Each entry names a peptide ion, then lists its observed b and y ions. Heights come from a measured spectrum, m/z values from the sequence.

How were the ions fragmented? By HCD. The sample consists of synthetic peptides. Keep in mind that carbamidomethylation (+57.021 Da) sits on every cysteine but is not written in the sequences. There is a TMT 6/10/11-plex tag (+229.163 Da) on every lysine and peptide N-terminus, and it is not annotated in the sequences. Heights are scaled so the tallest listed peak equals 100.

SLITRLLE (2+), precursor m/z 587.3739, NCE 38
Ion at 148.060, int. 15 (y1)
Ion at 261.145, int. 34 (y2)
Ion at 317.202, int. 29 (b1)
Ion at 400.763, int. 100 (b5 2+)
Ion at 430.286, int. 34 (b2)
Ion at 457.305, int. 25 (b6 2+)
Ion at 513.847, int. 64 (b7 2+)
Ion at 543.370, int. 85 (b3)
Ion at 631.377, int. 10 (y5)
Ion at 644.418, int. 20 (b4)
Ion at 744.461, int. 20 (y6)
Ion at 857.545, int. 22 (y7)

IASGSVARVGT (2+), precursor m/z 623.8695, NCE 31
Ion at 120.066, int. 3 (y1)
Ion at 177.087, int. 6 (y2)
Ion at 276.155, int. 5 (y3)
Ion at 343.254, int. 100 (b1)
Ion at 414.291, int. 39 (b2)
Ion at 432.257, int. 3 (y4)
Ion at 486.295, int. 79 (b8 2+)
Ion at 501.323, int. 15 (b3)
Ion at 503.294, int. 4 (y5)
Ion at 535.830, int. 14 (b9 2+)
Ion at 558.345, int. 8 (b4)
Ion at 564.340, int. 26 (b10 2+)
Ion at 602.362, int. 23 (y6)
Ion at 645.377, int. 22 (b5)
Ion at 689.394, int. 4 (y7)
Ion at 744.445, int. 22 (b6)
Ion at 746.416, int. 10 (y8)
Ion at 815.482, int. 9 (b7)
Ion at 833.448, int. 20 (y9)
Ion at 904.485, int. 57 (y10)

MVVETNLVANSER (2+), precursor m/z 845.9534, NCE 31
Ion at 175.119, int. 54 (y1)
Ion at 304.162, int. 6 (y2)
Ion at 361.211, int. 100 (b1)
Ion at 391.194, int. 8 (y3)
Ion at 460.279, int. 83 (b2)
Ion at 505.237, int. 7 (y4)
Ion at 559.348, int. 42 (b3)
Ion at 576.274, int. 18 (y5)
Ion at 675.342, int. 12 (y6)
Ion at 688.390, int. 37 (b4)
Ion at 788.426, int. 7 (y7)
Ion at 789.438, int. 14 (b5)
Ion at 902.469, int. 10 (y8)
Ion at 903.481, int. 28 (b6)
Ion at 1003.517, int. 26 (y9)
Ion at 1016.565, int. 24 (b7)
Ion at 1115.633, int. 19 (b8)
Ion at 1132.559, int. 24 (y10)
Ion at 1186.670, int. 7 (b9)
Ion at 1231.628, int. 31 (y11)
Ion at 1300.713, int. 3 (b10)
Ion at 1330.696, int. 25 (y12)
Ion at 1387.745, int. 1 (b11)